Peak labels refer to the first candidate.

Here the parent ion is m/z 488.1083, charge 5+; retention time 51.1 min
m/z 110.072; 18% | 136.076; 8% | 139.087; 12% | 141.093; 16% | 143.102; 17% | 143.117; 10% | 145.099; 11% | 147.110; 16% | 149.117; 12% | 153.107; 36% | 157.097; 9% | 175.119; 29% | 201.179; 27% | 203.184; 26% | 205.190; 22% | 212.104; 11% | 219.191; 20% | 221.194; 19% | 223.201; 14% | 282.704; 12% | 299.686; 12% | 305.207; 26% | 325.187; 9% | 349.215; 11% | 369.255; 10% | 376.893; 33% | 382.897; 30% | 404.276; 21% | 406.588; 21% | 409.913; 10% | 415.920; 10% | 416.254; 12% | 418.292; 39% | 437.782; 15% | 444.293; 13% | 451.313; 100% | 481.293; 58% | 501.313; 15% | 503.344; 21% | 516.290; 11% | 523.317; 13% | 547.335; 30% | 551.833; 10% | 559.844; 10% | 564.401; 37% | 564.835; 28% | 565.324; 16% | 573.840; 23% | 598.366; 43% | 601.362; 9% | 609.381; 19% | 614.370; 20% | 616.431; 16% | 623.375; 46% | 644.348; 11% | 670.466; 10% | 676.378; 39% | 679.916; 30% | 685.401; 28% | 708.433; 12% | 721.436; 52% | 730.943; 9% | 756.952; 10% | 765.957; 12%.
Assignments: 451.313 [y1 +K[iTRAQ8plex]], 564.401 [y2 +L], 282.704 [y2^2], 369.255 [b1^2 +[iTRAQ8plex]-K[iTRAQ8plex]], 437.782 [b2^2 +H], 523.317 [b4^2 +GN], 349.215 [b4^3], 573.840 [b5^2 +T], 382.897 [b5^3], 623.375 [b6^2 +V], 415.920 [b6^3], 679.916 [b7^2 +L], 765.957 [b9^2 +TA], 444.293 [y6-NH3^2], 564.835 [b5-H2O^2], 565.324 [b5-NH3^2], 614.370 [b6-H2O^2], 721.436 [b8-H2O^2], 756.952 [b9-H2O^2], 609.381 [precursor^4], 110.072 [imm. H], 416.254 [b6^3 isotope]
Candidate peptides:
1. [iTRAQ8plex]-K[iTRAQ8plex]HGNTVLTALGGILK[iTRAQ8plex] with an M+2 precursor, probability 99%
Modifications: an iTRAQ 8-plex tag on the N-terminus, an iTRAQ 8-plex tag on K1 and an iTRAQ 8-plex tag on K15
Elemental formula: C89[13C]21H192N29[15N]3O28
Matched intensity: 40%
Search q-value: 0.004
Precursor neutral mass: 2435.505 Da (M+2 peak)
Residues whose order the peaks leave open: G3-N4, T8-A9, L10-I13

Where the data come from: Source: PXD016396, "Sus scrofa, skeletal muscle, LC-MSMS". Sample source (organism): Sus scrofa domesticus. Experimental condition: run type: fraction series; strain: Duroc x Landrace x Large White crossbred; material: longissimus dorsi skeletal muscle; multiplexed diets: control (1.31% lysine), lysine deficiency (0.83% lysine), lysine rescue, pooled reference; fraction: 14. Protein digestion was performed with trypsin. Acquisition: HCD on Orbitrap Fusion.